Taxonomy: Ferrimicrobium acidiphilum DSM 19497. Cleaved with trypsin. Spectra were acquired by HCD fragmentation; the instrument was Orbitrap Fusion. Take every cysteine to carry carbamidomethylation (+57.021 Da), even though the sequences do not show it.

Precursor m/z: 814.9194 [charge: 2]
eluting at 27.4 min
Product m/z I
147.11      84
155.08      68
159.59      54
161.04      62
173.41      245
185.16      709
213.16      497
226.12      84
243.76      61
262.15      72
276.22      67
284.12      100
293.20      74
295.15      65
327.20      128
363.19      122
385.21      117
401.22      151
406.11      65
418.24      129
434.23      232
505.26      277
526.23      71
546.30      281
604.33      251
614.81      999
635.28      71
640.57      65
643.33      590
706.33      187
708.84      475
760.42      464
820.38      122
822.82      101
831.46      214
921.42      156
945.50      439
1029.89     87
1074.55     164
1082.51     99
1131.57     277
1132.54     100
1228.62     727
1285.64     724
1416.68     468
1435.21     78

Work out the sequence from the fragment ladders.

Precursor m/z = 814.9194, charge = 2+, neutral mass = 1627.824 Da.

y fragments, read from the C-terminus, starting with one water and one proton (19.018):
y1 147.11: +128.09 = K
y3 363.19: +216.08 = maybe D + T, or E + S; order not shown
y4 434.23: +71.04 = A
y5 505.26: +71.03 = A
y6 604.33: +99.07 = V
y ion 760.42: +156.09 = maybe R, or G + V; order not shown
y ion 831.46: +71.04 = A
y ion 945.50: +114.04 = N
y ion 1074.55: +129.05 = E
y ion 1131.57: +57.02 = G
y ion 1228.62: +97.05 = P
y ion 1285.64: +57.02 = G
y ion 1416.68: +131.04 = M
From: last y ion; to: whole peptide (MH+); difference: 212.15 = maybe L/I + V; order not shown

b series read N-terminus first; origin at a proton (1.007):
b2 213.16: +212.15 = maybe L/I + V; order not shown
b4 401.22: +188.06 = maybe G + M, or S + T; order not shown

These singly charged ions give only part of the sequence: [212.15 Da]MGPGENA[156.09 Da]VAA[216.08 Da]K.

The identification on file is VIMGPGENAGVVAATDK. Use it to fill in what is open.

212.15 Da is VI, whose residues add up to 212.152.
156.09 Da is GV, whose residues add up to 156.090.
216.08 Da is TD, whose residues add up to 216.075.
The whole peptide comes to 1627.824 Da, against 1627.824 measured.

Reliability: 0.99
Annotated peaks:
- y1+, 147.11
- int. GP, 155.08
- a2+, 185.16
- b2+, 213.16
- int. PGE, 284.12
- int. AGVV, 327.20
- y3+, 363.19
- b4+, 401.22
- y4+, 434.23
- y5+, 505.26
- int. PGENAG, 526.23
- y6+, 604.33
- y13++, 614.81
- y14++, 643.33
- y15++, 708.84
- y8+, 760.42
- y9+, 831.46
- y10+, 945.50
- y11+, 1074.55
- y12+, 1131.57
- y13+, 1228.62
- y14+, 1285.64
- y15+, 1416.68